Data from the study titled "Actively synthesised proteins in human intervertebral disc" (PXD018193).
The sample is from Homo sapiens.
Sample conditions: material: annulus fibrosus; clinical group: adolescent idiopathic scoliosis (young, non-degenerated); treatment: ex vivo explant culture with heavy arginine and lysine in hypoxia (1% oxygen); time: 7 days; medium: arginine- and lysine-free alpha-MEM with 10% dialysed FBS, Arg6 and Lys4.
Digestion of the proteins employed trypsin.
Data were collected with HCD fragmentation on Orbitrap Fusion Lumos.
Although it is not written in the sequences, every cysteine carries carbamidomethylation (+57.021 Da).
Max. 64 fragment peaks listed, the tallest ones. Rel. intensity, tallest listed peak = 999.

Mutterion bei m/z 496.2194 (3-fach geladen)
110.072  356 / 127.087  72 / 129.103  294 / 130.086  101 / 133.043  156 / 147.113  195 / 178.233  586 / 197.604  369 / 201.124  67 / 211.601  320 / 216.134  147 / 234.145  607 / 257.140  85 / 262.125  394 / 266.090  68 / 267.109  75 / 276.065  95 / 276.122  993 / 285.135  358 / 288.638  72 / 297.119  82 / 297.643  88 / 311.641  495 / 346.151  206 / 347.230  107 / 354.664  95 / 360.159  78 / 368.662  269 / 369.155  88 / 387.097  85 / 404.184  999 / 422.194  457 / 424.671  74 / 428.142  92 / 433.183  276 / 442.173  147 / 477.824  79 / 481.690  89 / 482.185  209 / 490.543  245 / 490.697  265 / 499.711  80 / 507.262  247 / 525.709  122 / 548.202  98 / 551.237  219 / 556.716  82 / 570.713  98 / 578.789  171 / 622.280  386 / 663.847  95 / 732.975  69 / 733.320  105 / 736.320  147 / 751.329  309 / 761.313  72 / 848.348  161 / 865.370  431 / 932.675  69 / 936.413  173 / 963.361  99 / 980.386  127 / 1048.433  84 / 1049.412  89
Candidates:
  HFHEANEDCISK (99%)
Modifications: only the fixed ones; Elemental formula: C62H91N19O22S; Theoretical neutral mass: 1485.6307 Da; Precursor mass error: +3.8 ppm; Explained intensity: 69%; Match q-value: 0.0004; Source protein: C-type lectin domain family 3 member A (CLEC3A, O75596); Position in protein: 87-98; Taxon: Homo sapiens; Measured neutral mass: 1485.636 Da; Residues the ladder does not order: H1-F2
Assignments:
- y1+, 147.113
- y2+, 234.145
- y3+, 347.230
- y4+, 507.262
- y6+, 751.329
- y8+, 936.413
- b2+, 285.135
- b3+, 422.194
- b3++, 211.601
- b4+, 551.237
- b4++, 276.122
- b5+, 622.280
- b5++, 311.641
- b6+, 736.320
- b6++, 368.662
- b7++, 433.183
- b8+, 980.386
- b8++, 490.697
- b9++, 570.713
- y1-H2O+, 129.103
- y1-NH3+, 130.086
- y2-H2O+, 216.134
- y6-H2O+, 733.320
- y9-NH3+, 1048.433
- b3-H2O+, 404.184
- b7-NH3++, 424.671
- b8-NH3+, 963.361
- b8-H2O++, 481.690
- b8-NH3++, 482.185
- a2+, 257.140
- precursor-NH3+++, 490.543
- int(IS), 201.124
- int(HE), 267.109
- int(DC), 276.065
- immonium H, 110.072
- immonium C(cam), 133.043